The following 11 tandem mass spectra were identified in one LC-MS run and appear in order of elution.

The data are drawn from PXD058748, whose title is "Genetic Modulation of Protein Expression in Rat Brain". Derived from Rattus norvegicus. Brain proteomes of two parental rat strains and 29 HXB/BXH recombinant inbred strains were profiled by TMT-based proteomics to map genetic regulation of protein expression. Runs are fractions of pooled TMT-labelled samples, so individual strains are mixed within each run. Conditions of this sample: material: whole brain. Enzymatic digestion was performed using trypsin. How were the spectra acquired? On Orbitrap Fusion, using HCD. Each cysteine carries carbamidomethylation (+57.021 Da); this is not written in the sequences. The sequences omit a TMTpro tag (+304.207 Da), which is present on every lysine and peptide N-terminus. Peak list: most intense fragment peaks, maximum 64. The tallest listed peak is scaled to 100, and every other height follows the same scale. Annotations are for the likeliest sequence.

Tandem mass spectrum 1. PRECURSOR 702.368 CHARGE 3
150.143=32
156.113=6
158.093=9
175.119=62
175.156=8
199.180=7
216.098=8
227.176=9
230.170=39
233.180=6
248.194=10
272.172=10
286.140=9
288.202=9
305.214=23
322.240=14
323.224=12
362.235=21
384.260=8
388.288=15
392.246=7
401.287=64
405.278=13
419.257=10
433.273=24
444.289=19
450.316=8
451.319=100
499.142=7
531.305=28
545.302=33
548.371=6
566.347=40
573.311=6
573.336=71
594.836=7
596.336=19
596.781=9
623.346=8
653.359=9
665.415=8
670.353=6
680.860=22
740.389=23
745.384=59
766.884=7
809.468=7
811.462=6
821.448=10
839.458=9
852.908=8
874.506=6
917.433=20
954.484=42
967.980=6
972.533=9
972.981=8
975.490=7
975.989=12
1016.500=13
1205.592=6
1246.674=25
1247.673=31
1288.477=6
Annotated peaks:
  175.12 y1 +R
  288.20 y2 +I
  401.29 y3 +L
  573.34 y5 +GD
  745.38 y7 +GD
  917.43 y9 +GD
  1016.50 y10 +V
  874.51 b5
  545.30 b7 2+ +SQ
  594.84 b8 2+ +V
  623.35 b9 2+ +G
  680.86 b10 2+ +D
  766.88 b12 2+ +GD
  852.91 b14 2+ +GD
  158.09 y1-NH3
  384.26 y3-NH3
  670.35 y6-H2O
  286.14 internal PST
  305.21 cleaved tag
Assignment: RPSTQSQVGDGDGDLIR
Estimated confidence: confident
Other contenders: nothing close

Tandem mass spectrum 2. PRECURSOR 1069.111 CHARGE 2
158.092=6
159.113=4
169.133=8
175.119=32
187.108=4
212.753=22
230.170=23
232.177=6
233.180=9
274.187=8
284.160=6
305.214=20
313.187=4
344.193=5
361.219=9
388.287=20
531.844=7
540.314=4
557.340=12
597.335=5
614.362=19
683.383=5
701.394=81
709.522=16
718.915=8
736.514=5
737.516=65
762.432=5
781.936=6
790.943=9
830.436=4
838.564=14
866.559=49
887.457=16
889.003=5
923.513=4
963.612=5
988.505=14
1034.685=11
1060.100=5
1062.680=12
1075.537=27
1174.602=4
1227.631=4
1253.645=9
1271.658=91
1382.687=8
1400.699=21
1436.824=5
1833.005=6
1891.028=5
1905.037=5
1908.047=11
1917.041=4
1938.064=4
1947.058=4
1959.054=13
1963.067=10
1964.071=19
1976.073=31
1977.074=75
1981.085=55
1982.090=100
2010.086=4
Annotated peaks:
  175.12 y1 +R
  274.19 y2 +V
  361.22 y3 +S
  557.34 y5 +PV
  614.36 y6 +G
  701.39 y7 +S
  830.44 y8 +E
  887.46 y9 +G
  988.51 y10 +T
  1075.54 y11 +S
  1174.60 y12 +V
  1271.66 y13 +P
  1400.70 y14 +E
  737.52 b1 +K
  866.56 b2 +E
  963.61 b3 +P
  1062.68 b4 +V
  1436.82 b8
  718.92 b8 2+
  762.43 b9 2+ +S
  790.94 b10 2+ +G
  889.00 b12 2+ +PV
  158.09 y1-NH3
  344.19 y3-NH3
  540.31 y5-NH3
  597.34 y6-NH3
  683.38 y7-H2O
  1253.65 y13-H2O
  1382.69 y14-H2O
  781.94 b10-H2O 2+
  923.51 b13-H2O 2+
  709.52 a1
  838.56 a2
  1034.69 a4
  1060.10 prec-H2O 2+
  159.11 internal VS-CO
  187.11 internal VS
  284.16 internal PVS
  305.21 cleaved tag
Assignment: KEPVSTGESGPVSVR
Estimated confidence: confident
Other contenders: nothing close

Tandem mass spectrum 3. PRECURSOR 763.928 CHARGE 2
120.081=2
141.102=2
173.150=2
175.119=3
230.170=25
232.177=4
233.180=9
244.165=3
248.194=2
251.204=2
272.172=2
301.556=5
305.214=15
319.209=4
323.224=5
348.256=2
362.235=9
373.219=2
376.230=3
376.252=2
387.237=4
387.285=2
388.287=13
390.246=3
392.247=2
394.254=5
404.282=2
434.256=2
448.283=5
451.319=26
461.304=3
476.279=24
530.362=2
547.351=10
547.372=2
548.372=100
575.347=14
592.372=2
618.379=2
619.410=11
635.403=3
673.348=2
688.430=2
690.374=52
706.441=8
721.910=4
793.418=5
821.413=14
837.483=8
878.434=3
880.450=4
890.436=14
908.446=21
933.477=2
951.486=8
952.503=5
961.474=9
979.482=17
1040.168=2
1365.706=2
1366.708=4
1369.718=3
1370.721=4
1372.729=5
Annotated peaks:
  451.32 y1 +K
  548.37 y2 +P
  619.41 y3 +A
  706.44 y4 +S
  837.48 y5 +M
  952.50 y6 +D
  362.24 b1 +G
  476.28 b2 +N
  575.35 b3 +V
  690.37 b4 +D
  821.41 b5 +M
  908.45 b6 +S
  979.48 b7 +A
  530.36 y2-H2O
  688.43 y4-H2O
  673.35 b4-NH3
  890.44 b6-H2O
  961.47 b7-H2O
  448.28 a2
  547.35 a3
  793.42 a5
  880.45 a6
  951.49 a7
  305.21 cleaved tag
Assignment: GNVDMSAPK
Estimated confidence: confident
Other contenders: nothing close

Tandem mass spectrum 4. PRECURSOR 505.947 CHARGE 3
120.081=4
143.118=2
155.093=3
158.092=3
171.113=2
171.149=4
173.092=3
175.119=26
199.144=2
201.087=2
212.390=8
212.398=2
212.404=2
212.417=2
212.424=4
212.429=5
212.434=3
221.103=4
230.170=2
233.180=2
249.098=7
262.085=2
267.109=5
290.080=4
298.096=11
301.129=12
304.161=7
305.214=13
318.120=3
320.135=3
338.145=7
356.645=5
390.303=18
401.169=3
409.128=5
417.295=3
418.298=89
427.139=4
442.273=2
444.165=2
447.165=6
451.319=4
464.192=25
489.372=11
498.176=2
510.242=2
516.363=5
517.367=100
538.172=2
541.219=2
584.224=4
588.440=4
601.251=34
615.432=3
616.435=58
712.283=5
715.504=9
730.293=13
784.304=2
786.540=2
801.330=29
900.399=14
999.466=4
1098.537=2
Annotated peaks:
  175.12 y1 +R
  304.16 y2 +E
  464.19 y3 +C
  601.25 y4 +H
  301.13 y4 2+
  730.29 y5 +E
  801.33 y6 +A
  401.17 y6 2+
  900.40 y7 +V
  999.47 y8 +V
  1098.54 y9 +V
  418.30 b1 +L
  517.37 b2 +V
  616.44 b3 +V
  715.50 b4 +V
  786.54 b5 +A
  158.09 y1-NH3
  447.17 y3-NH3
  584.22 y4-NH3
  712.28 y5-H2O
  356.65 y5-H2O 2+
  784.30 y6-NH3
  390.30 a1
  489.37 a2
  588.44 a3
  143.12 internal VA-CO
  171.11 internal VA
  171.15 internal VV-CO
  173.09 internal AE-CO
  199.14 internal VV
  201.09 internal AE
  249.10 internal EH-H2O
  262.09 internal CE-CO
  267.11 internal EH
  290.08 internal CE
  298.10 internal HC
  320.14 internal AEH-H2O
  338.15 internal AEH
  409.13 internal EHC-H2O
  427.14 internal EHC
  498.18 internal AEHC
  305.21 cleaved tag
Assignment: LVVVAEHCER
Estimated confidence: confident
Other contenders: nothing close

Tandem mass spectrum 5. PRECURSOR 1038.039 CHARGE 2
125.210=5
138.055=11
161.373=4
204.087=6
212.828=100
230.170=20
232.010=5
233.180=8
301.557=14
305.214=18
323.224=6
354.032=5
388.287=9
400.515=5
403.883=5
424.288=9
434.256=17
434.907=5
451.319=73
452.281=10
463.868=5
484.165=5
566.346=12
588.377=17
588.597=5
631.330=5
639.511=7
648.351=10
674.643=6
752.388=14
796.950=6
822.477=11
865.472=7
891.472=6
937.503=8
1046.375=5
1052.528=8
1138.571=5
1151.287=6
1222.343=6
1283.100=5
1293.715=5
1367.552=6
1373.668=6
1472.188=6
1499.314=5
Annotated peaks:
  451.32 y1 +K
  588.38 y2 +H
  822.48 y4 +FS
  937.50 y5 +D
  1052.53 y6 +D
  452.28 b1 +F
  752.39 b4 +GNE
  865.47 b5 +L
  1138.57 b8 +SAD
  424.29 a1
  305.21 cleaved tag
Assignment: FGNELSADDFSHK
Estimated confidence: confident
Other contenders: nothing close

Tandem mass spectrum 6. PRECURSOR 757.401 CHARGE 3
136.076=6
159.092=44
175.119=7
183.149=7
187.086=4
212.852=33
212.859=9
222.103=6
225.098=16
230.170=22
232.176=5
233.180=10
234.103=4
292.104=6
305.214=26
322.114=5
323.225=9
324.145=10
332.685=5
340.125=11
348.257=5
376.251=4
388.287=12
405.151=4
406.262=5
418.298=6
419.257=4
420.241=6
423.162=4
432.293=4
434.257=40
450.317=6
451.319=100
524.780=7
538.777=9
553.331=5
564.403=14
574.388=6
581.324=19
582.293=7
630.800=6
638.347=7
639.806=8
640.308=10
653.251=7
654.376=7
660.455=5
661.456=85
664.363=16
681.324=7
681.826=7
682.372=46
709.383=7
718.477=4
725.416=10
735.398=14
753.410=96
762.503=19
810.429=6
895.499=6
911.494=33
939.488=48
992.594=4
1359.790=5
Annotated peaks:
  451.32 y1 +K
  564.40 y2 +L
  661.46 y3 +P
  762.50 y4 +T
  992.59 y6 +TE
  434.26 b1 +E
  581.32 b2 +F
  682.37 b3 +T
  753.41 b4 +A
  939.49 b5 +W
  538.78 b6 2+ +H
  582.29 b7 2+ +S
  639.81 b8 2+ +D
  664.36 b3-H2O
  735.40 b4-H2O
  630.80 b8-H2O 2+
  681.32 b9-H2O 2+
  406.26 a1
  553.33 a2
  654.38 a3
  725.42 a4
  911.49 a5
  225.10 internal HS
  322.11 internal HSD-H2O
  324.15 internal WH
  340.13 internal HSD
  159.09 W immonium
  305.21 cleaved tag
  640.31 b8 2+ 13C
  681.83 b9-H2O 2+ 13C
Assignment: EFTAWHSDTETPLK
Estimated confidence: confident
Other contenders: nothing close

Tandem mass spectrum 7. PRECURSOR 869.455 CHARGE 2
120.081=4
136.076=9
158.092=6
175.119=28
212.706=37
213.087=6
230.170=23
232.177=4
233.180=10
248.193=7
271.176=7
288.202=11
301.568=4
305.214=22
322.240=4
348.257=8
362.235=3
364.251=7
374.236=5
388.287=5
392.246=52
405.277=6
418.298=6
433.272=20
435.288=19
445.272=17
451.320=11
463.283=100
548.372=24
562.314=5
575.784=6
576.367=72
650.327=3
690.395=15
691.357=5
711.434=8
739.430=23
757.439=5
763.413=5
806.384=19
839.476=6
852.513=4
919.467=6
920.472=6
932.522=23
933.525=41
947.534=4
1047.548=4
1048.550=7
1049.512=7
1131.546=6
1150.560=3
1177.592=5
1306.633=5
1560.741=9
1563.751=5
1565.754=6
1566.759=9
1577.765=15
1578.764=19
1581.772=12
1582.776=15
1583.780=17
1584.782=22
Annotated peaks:
  175.12 y1 +R
  288.20 y2 +L
  690.40 y6
  932.52 y8 +LE
  1047.55 y9 +D
  433.27 b1 +Q
  562.31 b2 +E
  691.36 b3 +E
  806.38 b4 +D
  919.47 b5 +L
  158.09 y1-NH3
  271.18 y2-NH3
  1131.55 b7-H2O
  405.28 a1
  305.21 cleaved tag
  920.47 b5 13C
Assignment: QEEDLETMAVLR
Estimated confidence: confident
Other contenders: nothing close

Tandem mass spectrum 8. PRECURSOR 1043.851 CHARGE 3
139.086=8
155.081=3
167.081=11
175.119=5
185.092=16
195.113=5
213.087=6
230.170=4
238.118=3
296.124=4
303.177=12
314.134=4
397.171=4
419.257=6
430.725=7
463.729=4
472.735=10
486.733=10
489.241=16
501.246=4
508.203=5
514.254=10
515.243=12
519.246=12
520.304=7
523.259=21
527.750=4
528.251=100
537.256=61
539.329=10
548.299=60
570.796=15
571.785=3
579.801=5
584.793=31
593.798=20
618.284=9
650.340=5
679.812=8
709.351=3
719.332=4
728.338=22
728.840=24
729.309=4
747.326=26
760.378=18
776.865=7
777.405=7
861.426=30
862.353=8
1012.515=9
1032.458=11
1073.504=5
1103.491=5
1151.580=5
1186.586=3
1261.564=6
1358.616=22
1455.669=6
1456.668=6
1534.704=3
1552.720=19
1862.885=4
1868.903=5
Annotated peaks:
  175.12 y1 +R
  303.18 y3 +AG
  489.24 y5 +GE
  618.28 y6 +E
  747.33 y7 +E
  862.35 y8 +D
  1032.46 y10 +GL
  1103.49 y11 +A
  1261.56 y13 +GT
  1358.62 y14 +P
  679.81 y14 2+
  1455.67 y15 +P
  728.34 y15 2+
  1552.72 y16 +P
  776.87 y16 2+
  419.26 b2 +GG
  548.30 b3 +E
  760.38 b5 +PD
  729.31 y7-H2O
  719.33 y15-H2O 2+
  1534.70 y16-H2O
  1073.50 b8-CH4SO
  1186.59 b9-CH4SO
  520.30 a3
  728.84 y15 2+ 13C
  1456.67 y15 13C
Assignment: GGEPDM[Oxidation]ETLILTPPPGTAGLDEEGEAGR
Estimated confidence: fairly confident
Other contenders: nothing close

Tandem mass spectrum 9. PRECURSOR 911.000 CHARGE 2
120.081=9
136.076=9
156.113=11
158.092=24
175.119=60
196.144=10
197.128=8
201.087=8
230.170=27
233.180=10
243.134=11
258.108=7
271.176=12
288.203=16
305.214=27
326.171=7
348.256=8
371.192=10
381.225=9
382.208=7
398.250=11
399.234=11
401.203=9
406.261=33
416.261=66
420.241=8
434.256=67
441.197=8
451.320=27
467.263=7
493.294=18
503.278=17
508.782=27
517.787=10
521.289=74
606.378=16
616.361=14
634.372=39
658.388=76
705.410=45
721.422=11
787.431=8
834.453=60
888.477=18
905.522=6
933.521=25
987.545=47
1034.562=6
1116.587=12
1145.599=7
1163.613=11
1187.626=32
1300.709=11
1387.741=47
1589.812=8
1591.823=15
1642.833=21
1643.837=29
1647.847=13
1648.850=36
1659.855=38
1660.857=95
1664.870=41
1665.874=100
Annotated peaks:
  175.12 y1 +R
  288.20 y2 +I
  416.26 y3 +Q
  658.39 y5 +LE
  787.43 y6 +E
  888.48 y7 +T
  987.55 y8 +V
  1116.59 y9 +E
  1187.63 y10 +A
  1300.71 y11 +I
  1387.74 y12 +S
  434.26 b1 +E
  521.29 b2 +S
  634.37 b3 +I
  705.41 b4 +A
  834.45 b5 +E
  933.52 b6 +V
  1034.56 b7 +T
  1163.61 b8 +E
  158.09 y1-NH3
  271.18 y2-NH3
  398.25 y3-H2O
  399.23 y3-NH3
  503.28 b2-H2O
  616.36 b3-H2O
  1145.60 b8-H2O
  406.26 a1
  493.29 a2
  606.38 a3
  905.52 a6
  201.09 internal AE
  243.13 internal EL
  258.11 internal EQ
  371.19 internal LEQ
  401.20 internal SIAE
  305.21 cleaved tag
Assignment: ESIAEVTELEQIR
Estimated confidence: confident
Other contenders: nothing close

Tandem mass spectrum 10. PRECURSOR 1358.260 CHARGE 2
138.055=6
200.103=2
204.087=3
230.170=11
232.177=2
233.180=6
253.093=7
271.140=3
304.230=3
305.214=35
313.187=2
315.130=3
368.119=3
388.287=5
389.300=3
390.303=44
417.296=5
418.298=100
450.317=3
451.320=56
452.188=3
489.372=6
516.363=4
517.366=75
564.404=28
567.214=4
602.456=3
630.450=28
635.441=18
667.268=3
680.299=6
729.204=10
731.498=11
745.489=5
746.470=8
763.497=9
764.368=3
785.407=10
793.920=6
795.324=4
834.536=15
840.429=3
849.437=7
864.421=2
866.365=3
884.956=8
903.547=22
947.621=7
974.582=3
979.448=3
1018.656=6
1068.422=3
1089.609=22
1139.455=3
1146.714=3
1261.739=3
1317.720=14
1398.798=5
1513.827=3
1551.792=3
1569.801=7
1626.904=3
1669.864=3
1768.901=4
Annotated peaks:
  451.32 y1 +K
  564.40 y2 +I
  635.44 y3 +A
  763.50 y4 +Q
  834.54 y5 +A
  947.62 y6 +L
  1018.66 y7 +A
  1146.71 y8 +Q
  1261.74 y9 +D
  1398.80 y10 +H
  1513.83 y11 +D
  1626.90 y12 +I
  418.30 b1 +I
  517.37 b2 +V
  630.45 b3 +I
  731.50 b4 +T
  903.55 b6 +GD
  974.58 b7 +A
  1089.61 b8 +D
  1317.72 b10 +ID
  1569.80 b12 +HD
  785.41 b12 2+
  849.44 b13 2+ +Q
  1768.90 b14 +A
  884.96 b14 2+
  745.49 y4-H2O
  746.47 y4-NH3
  1551.79 b12-H2O
  840.43 b13-H2O 2+
  390.30 a1
  489.37 a2
  602.46 a3
  200.10 internal QA
  253.09 internal DH
  271.14 internal AQA
  313.19 internal QAL
  315.13 internal DQA
  368.12 internal DHD
  452.19 internal HDQA
  305.21 cleaved tag
Assignment: IVITGDADIDHDQALAQAIK
Estimated confidence: confident
Other contenders: nothing close

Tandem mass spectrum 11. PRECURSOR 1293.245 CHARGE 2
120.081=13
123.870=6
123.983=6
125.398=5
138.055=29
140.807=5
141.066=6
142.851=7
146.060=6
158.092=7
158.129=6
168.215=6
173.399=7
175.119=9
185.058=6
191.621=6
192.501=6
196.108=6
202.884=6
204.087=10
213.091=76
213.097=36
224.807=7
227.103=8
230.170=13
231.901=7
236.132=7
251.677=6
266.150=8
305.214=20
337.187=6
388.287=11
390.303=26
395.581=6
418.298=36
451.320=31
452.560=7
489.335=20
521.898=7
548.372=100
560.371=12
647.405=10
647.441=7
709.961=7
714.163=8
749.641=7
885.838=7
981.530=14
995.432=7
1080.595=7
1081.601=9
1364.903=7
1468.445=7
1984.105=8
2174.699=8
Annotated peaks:
  451.32 y1 +K
  548.37 y2 +P
  647.44 y3 +V
  418.30 b1 +I
  489.34 b2 +A
  560.37 b3 +A
  647.41 b4 +S
  981.53 b7 +YGN
  1080.60 b8 +V
  390.30 a1
  120.08 F immonium
  305.21 cleaved tag
  1081.60 b8 13C
Assignment: IAASYGNVISVFEPVSVPK
Estimated confidence: confident
Other contenders: nothing close